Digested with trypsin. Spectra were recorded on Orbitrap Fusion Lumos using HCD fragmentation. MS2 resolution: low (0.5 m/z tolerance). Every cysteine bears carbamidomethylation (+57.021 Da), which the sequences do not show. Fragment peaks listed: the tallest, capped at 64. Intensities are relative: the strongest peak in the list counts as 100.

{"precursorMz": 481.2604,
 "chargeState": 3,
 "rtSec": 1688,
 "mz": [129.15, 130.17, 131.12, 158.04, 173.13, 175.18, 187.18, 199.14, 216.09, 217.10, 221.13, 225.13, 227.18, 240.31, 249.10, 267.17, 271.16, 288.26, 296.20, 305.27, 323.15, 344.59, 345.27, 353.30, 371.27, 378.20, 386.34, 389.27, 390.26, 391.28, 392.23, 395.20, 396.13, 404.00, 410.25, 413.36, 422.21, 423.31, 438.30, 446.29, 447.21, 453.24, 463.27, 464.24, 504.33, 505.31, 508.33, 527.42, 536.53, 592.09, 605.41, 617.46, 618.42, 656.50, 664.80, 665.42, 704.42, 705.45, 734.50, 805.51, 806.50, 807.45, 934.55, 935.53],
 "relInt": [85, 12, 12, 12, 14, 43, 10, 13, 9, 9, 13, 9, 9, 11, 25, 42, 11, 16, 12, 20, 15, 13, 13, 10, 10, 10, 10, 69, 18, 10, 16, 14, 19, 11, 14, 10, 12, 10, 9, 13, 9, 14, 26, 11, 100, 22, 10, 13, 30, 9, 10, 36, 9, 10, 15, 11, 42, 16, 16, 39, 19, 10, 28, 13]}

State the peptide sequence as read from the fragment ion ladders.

A precursor at m/z 481.2604 with charge 3+ means a neutral mass of 1440.759 Da.

y ladder as read from the C-terminus, with water plus a proton (19.018) as the base:
y1 175.18: +156.16 = R
y2 288.26: +113.08 = L/I
y3 389.27: +101.01 = T
y4 504.33: +115.06 = D
y5 617.46: +113.13 = L/I
y6 704.42: +86.96 = S
y7 805.51: +101.09 = T
y8 934.55: +129.04 = E
Mass difference, last y ion to MH+: 507.22 = unidentified residues

b series, reading in from the N-terminus, initial value a proton (1.007):
b(n) 371.27: +370.26 = unidentified residues
b(n) 508.33: +137.06 = H

What the steps support is [gap 370.26]HETSLDTLR; they leave the rest open. L = Leu or Ile.

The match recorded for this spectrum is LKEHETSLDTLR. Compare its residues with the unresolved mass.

LKE weighs 370.222, for the gap of 370.26.
Calculated mass 1440.757 Da; observed 1440.759 Da.

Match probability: 0.99
Ion assignments:
175.18	y1
288.26	y2
371.27	b3
389.27	y3
390.26	y3 iso1
413.36	b7(2+)
504.33	y4
505.31	y4 iso1
508.33	b4
527.42	b9(2+) or y9-H2O(2+)
536.53	y9(2+)
617.46	y5
618.42	y5 iso1
664.80	y11(2+)
704.42	y6
705.45	y6 iso1
805.51	y7
806.50	y7 iso1
934.55	y8
935.53	y8 iso1